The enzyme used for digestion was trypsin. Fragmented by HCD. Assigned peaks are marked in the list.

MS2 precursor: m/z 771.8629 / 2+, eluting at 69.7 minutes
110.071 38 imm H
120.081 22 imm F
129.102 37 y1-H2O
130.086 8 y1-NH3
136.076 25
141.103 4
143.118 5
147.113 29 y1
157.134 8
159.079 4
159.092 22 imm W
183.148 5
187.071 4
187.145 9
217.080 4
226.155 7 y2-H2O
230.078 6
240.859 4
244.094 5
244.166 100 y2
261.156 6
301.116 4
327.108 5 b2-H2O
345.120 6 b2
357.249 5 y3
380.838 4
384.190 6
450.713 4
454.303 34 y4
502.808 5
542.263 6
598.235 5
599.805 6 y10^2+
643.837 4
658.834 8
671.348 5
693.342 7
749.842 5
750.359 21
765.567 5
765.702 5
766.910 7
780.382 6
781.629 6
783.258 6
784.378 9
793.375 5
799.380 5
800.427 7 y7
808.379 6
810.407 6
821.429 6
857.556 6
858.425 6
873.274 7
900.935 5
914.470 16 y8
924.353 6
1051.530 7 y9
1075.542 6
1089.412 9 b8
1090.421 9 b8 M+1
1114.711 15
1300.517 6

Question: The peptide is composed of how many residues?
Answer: 12 residues long.

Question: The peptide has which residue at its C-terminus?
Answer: K, that is, lysine.

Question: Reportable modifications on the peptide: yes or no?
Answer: Modified: yes (carbamylation on the N-terminus and carbamidomethylation on C7).

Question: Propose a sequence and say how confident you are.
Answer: [Carbamyl]-DWFHNSC[Carbamidomethyl]VPLPK 0.99

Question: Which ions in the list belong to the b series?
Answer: b2 and b8.

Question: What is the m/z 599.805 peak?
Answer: That peak, m/z 599.805, is y10^2+: the last 10 residues (FHNSCVPLPK), charge 2+.

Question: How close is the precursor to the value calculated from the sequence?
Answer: The m/z should be 771.8615 in theory, so the error is +1.8 ppm.